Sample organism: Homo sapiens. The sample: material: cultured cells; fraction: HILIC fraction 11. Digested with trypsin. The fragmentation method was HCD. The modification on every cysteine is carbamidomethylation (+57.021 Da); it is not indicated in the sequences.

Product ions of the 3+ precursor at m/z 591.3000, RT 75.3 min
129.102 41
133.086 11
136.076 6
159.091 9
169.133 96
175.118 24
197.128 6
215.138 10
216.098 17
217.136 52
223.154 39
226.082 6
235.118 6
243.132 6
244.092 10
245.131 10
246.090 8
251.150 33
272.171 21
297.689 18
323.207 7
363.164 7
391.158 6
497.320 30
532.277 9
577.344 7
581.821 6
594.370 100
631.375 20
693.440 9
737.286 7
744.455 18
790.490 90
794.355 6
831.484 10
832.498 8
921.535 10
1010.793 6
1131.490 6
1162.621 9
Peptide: LMN[Deamidated]EFTNMPVPPKPR (0.55); LMNEFTN[Deamidated]MPVPPKPR (0.40)
The doubt is over which residue is modified.
Protein: Ubiquitin carboxyl-terminal hydrolase 10 (USP10, Q14694)
Observed mass: 1770.878 Da
Assigned peaks (best match):
175.118: y1
272.171: y2
497.320: y4
594.370: y5
297.689: y5^2
693.440: y6
790.490: y7
921.535: y8
245.131: b2
577.344: y5-NH3
217.136: a2
169.133: internal PV-CO
197.128: internal PV
216.098: internal TN
246.090: internal NM
323.207: internal PPK
363.164: internal FTN